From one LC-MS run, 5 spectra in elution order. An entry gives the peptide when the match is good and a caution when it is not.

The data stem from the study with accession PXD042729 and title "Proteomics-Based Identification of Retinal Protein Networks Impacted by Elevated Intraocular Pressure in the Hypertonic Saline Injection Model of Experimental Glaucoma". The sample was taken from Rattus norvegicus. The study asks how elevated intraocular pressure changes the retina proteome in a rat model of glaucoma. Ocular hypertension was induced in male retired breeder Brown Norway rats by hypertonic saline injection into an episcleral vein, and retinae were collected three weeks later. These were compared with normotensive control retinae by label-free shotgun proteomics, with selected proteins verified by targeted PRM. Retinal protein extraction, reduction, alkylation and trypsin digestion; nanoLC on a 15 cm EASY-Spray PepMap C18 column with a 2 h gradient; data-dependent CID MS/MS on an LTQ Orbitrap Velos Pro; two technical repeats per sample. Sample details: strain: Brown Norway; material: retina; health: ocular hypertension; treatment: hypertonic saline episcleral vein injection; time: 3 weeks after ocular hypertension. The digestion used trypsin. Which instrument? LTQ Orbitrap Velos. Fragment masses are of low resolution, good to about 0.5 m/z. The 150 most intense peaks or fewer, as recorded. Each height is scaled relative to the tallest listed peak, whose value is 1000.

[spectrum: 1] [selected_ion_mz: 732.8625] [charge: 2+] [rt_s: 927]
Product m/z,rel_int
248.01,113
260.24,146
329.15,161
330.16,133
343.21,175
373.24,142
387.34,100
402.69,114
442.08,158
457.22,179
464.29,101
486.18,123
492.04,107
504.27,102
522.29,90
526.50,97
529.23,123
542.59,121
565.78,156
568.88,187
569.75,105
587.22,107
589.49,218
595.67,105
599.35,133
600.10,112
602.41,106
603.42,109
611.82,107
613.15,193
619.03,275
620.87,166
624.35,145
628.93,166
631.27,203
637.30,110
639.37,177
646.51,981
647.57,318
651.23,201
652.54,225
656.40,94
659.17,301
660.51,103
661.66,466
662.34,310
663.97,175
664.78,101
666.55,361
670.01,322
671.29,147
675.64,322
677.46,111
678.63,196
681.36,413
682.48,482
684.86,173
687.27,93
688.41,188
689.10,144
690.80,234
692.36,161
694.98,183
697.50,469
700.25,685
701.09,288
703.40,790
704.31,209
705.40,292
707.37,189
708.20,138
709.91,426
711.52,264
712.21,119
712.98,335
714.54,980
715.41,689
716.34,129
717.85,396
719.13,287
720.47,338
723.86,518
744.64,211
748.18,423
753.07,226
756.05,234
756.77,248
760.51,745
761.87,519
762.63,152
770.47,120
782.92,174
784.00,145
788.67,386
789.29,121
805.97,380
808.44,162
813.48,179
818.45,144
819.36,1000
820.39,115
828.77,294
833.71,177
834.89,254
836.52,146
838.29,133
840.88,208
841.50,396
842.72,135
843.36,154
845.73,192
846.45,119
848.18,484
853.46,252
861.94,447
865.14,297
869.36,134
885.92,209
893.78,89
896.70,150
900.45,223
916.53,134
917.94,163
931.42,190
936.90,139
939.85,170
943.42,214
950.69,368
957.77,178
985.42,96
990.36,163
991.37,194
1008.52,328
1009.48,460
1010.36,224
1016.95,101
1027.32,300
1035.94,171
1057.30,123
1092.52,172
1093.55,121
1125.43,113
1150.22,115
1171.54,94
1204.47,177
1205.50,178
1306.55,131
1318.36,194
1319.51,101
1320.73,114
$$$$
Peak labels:
260.24 y(2)+
329.15 b(4)+
373.24 y(3)+
457.22 b(5)+
646.51 y(5)+
647.57 y(5)+ isotope
697.50 y(12)++
723.86 p-H2O++
819.36 b(8)+
820.39 b(8)+ isotope
1008.52 y(8)+
1092.52 b(10)+
1093.55 b(10)+ isotope
1205.50 b(11)+
Plausible peptides:
#1 AAGEKSC[Carbamidomethyl]N[Deamidated]C[Carbamidomethyl]LLLK, 98%
Matched intensity: 14%

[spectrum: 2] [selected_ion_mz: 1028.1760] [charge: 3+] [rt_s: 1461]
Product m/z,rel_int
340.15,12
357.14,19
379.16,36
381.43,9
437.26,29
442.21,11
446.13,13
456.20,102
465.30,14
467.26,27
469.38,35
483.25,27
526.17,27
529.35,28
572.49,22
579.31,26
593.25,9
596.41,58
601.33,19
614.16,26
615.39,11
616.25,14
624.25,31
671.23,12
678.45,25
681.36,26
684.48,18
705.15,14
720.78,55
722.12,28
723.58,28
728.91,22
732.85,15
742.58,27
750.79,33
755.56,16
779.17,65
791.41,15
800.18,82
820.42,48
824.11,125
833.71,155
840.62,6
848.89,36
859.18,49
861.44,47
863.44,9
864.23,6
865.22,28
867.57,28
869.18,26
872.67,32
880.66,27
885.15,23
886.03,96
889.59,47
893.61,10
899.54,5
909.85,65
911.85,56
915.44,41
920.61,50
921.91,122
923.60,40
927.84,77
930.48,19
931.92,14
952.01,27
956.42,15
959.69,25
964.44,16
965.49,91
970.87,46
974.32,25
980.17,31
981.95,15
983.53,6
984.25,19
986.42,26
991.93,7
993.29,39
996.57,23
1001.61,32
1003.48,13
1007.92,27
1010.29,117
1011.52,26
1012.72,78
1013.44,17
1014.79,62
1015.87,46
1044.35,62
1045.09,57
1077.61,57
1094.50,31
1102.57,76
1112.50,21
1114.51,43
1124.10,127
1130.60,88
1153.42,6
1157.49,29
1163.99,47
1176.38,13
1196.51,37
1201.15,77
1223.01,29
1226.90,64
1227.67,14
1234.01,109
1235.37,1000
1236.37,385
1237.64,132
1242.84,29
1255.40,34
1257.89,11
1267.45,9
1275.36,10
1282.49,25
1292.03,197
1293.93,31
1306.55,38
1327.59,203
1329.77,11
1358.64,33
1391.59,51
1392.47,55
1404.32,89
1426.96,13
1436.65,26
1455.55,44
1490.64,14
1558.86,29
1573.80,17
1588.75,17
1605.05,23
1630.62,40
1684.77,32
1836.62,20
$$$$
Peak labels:
483.25 b(5)-H2O+
800.18 y(11)-NH3+
824.11 y(28)+++
880.66 y(20)++
921.91 y(31)-H2O+++
996.57 b(10)+
1001.61 y(13)+
1112.50 y(14)-H2O+
1130.60 y(14)+
1235.37 y(28)++
1292.03 y(29)++
1327.59 y(30)++
1404.32 b(32)++
Plausible peptides:
#1 TAEQALPLGN[Deamidated]GKAAEEARGSEALGGGGGGAAGTR, 60%

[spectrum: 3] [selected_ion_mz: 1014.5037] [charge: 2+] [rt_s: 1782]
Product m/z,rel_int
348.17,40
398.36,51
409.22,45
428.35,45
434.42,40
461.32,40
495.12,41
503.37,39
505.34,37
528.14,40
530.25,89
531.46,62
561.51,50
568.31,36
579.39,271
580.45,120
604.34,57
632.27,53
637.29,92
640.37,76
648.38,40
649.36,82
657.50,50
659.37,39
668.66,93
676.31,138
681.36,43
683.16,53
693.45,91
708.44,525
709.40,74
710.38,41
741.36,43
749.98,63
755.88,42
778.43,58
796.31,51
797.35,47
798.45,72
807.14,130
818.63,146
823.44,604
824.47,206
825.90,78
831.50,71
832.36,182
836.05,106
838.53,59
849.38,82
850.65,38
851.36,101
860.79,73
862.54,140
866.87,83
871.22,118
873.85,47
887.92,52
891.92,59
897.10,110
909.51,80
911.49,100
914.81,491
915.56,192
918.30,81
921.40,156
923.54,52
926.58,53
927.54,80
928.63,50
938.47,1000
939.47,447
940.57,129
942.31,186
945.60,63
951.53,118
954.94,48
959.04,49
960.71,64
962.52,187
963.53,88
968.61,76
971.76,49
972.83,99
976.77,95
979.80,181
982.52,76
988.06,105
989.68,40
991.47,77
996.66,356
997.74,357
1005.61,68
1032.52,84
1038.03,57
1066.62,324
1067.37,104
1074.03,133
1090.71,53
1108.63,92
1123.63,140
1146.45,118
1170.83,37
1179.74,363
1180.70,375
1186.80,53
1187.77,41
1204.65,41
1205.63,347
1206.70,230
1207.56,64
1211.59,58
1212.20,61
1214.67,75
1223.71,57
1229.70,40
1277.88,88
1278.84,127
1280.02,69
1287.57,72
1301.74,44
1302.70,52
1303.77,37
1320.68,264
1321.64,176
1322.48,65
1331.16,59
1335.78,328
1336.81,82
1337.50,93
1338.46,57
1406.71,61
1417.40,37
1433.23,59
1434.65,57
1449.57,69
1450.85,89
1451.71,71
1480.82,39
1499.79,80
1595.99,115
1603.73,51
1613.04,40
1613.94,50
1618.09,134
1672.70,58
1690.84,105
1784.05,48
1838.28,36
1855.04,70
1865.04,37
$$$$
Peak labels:
409.22 y(3)+
505.34 y(4)-NH3+
530.25 b(5)+
579.39 y(5)+
580.45 y(5)+ isotope
668.66 y(12)++
676.31 b(6)-NH3+
693.45 b(6)+
708.44 y(6)+
709.40 y(6)+ isotope
749.98 y(13)++
807.14 y(14)++
823.44 y(7)+
824.47 y(7)+ isotope
831.50 b(8)-H2O+
832.36 b(8)-NH3+
849.38 b(8)+
871.22 y(15)++
914.81 y(16)++
921.40 y(8)-NH3+
938.47 y(8)+
939.47 y(8)+ isotope
945.60 b(9)-NH3+
962.52 b(9)+
963.53 b(9)+ isotope
1066.62 y(9)+
1090.71 b(10)+
1179.74 y(10)+
1205.63 b(11)+
1206.70 b(11)+ isotope
1278.84 y(11)+
1280.02 y(11)+ isotope
1302.70 b(12)-H2O+
1320.68 b(12)+
1321.64 b(12)+ isotope
1335.78 y(12)+
1336.81 y(12)+ isotope
1480.82 y(13)-H2O+
1690.84 b(16)+
Plausible peptides:
#1 SLSQNYGVLKN[Deamidated]DEGIAYR, 99%
Matched intensity: 48%

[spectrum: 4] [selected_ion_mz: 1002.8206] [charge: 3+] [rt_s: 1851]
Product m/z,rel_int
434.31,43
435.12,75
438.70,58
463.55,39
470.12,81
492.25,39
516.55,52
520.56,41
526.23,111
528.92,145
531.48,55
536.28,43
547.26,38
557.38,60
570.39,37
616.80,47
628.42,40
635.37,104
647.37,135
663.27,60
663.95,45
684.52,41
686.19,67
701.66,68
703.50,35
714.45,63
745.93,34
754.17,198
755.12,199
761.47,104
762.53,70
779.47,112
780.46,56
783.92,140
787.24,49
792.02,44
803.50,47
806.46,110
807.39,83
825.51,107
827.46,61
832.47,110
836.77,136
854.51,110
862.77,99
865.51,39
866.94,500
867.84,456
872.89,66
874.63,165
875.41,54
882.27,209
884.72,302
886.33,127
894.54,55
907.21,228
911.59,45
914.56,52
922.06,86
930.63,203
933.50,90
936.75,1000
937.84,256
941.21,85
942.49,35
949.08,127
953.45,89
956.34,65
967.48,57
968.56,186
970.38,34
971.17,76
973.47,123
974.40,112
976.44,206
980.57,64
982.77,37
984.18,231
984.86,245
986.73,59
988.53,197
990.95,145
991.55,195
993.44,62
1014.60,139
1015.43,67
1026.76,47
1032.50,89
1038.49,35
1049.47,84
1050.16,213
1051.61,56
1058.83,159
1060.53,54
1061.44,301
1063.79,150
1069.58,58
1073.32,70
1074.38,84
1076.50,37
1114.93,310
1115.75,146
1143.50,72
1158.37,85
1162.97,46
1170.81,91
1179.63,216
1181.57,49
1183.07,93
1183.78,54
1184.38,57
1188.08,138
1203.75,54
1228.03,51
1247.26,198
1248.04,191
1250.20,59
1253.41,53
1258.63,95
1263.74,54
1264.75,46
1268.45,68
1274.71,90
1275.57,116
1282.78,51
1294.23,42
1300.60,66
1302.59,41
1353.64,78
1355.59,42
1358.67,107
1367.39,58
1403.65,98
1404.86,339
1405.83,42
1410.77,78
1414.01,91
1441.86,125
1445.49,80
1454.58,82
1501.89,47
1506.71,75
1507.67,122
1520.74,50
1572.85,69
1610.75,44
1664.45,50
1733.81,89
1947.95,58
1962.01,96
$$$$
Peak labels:
754.17 y(13)++
761.47 y(6)+
779.47 b(7)+
780.46 b(7)+ isotope
866.94 y(15)++
872.89 b(16)++
1060.53 y(9)+
1114.93 y(20)++
1143.50 b(11)-H2O+
1183.07 y(21)++
1274.71 b(12)+
1403.65 y(25)++
1454.58 y(26)++
1506.71 y(13)+
Plausible peptides:
#1 VTPSQEHLDGPLPEPFSN[Deamidated]GEIQKENSR, 35%
#2 VTPSQEHLDGPLPEPFSNGEIQKEN[Deamidated]SR, 30%
#3 VTPSQEHLDGPLPEPFSNGEIQ[Deamidated]KENSR, 15%

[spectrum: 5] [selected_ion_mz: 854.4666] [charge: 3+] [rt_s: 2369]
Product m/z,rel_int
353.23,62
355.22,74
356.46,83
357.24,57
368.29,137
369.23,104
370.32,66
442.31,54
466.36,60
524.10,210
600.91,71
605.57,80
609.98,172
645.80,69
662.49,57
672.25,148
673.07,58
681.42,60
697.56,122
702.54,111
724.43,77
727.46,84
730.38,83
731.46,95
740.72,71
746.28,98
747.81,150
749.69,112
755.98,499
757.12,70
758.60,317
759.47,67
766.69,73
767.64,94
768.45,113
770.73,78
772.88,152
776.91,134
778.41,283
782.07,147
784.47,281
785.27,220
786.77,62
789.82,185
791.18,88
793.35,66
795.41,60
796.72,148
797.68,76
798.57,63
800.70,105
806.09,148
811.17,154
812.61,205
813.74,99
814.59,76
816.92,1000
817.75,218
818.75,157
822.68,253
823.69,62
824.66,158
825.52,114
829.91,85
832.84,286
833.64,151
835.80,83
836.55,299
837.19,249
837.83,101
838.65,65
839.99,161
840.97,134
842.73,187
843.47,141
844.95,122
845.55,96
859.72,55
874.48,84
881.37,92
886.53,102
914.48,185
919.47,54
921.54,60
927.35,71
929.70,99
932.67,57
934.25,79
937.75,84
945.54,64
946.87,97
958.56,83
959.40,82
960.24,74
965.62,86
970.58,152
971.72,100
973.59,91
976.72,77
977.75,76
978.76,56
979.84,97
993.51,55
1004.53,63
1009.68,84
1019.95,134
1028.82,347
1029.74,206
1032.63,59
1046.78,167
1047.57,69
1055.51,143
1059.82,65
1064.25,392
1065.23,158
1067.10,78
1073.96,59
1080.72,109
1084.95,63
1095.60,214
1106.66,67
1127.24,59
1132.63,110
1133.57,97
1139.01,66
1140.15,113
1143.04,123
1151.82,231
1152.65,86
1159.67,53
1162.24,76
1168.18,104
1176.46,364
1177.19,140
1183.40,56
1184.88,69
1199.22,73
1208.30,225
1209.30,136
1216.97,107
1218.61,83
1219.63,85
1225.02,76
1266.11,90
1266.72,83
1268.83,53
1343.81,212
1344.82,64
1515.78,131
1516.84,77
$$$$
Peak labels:
524.10 b(10)++
609.98 b(12)++
702.54 b(14)++
758.60 y(13)++
784.47 y(6)-NH3+ or y(21)+++
816.92 y(22)+++
824.66 b(16)++
914.48 y(7)+ or b(9)-NH3+
929.70 y(16)++
937.75 b(18)++
1028.82 y(18)++
1064.25 y(19)++
1132.63 y(20)++
1151.82 b(21)++
1176.46 y(21)++
1208.30 b(22)++
1218.61 b(12)+
1268.83 y(10)-H2O+
1343.81 y(11)+
1344.82 y(11)+ isotope
1515.78 y(13)+
1516.84 y(13)+ isotope
Plausible peptides:
#1 IPSHAVVARN[Deamidated]GDGKEDLIWEILK, 95%
Matched intensity: 26%